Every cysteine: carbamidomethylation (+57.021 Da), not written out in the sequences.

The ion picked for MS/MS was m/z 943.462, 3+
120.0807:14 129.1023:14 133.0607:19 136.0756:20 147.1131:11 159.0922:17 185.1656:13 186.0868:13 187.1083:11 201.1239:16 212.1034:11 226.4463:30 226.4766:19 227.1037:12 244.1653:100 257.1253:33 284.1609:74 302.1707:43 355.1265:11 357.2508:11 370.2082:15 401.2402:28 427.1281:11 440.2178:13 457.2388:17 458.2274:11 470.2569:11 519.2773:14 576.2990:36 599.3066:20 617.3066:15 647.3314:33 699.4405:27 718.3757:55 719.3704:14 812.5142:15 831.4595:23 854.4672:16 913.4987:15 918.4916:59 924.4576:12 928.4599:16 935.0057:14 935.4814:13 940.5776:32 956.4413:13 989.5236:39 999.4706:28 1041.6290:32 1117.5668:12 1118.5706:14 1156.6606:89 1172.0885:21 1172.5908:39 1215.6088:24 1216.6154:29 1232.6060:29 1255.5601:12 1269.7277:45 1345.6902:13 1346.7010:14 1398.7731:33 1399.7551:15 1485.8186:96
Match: ANALSPDMQAAINDALDQASLAAGSGEVK (very high, 99%)
Modifications: none
Molecular formula: C117H194N34O45S
Cleavages seen: 16 of 28
Neutral mass: 2827.364 Da
Matched peaks: y1+ at 147.1131; y5+ at 519.2773; y6+ at 576.2990; y7+ at 647.3314; y8+ at 718.3757; y9+ at 831.4595; y10+ at 918.4916; y11+ at 989.5236; y12+ at 1117.5668; y13+ at 1232.6060; y14+ at 1345.6902; b2+ at 186.0868; b3+ at 257.1253; b4+ at 370.2082; b5+ at 457.2388; b10+ at 999.4706; y1-H2O+ at 129.1023; y13-NH3+ at 1215.6088; b5-NH3+ at 440.2178; y12+ isotope at 1118.5706; y13-NH3+ isotope at 1216.6154; y14+ isotope at 1346.7010
Apparently also in the isolation window: TSLVSEIDTGALTQLLPK, charge 2, m/z 943.53; its peaks: y2+ at 244.1653; b3+ at 302.1707; y3+ at 357.2508; b4+ at 401.2402; y6+ at 699.4405; y9+ at 940.5776; y10+ at 1041.6290; y11+ at 1156.6606; y14+ at 1485.8186

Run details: Sample conditions: organism: Mycobacterium smegmatis; material: cell lysate immunoprecipitate; treatment: anti-FLAG pull-down; time: 12 h growth. For digestion, trypsin was used. The mass spectrometer used was orbitrap, with HCD as the fragmentation method.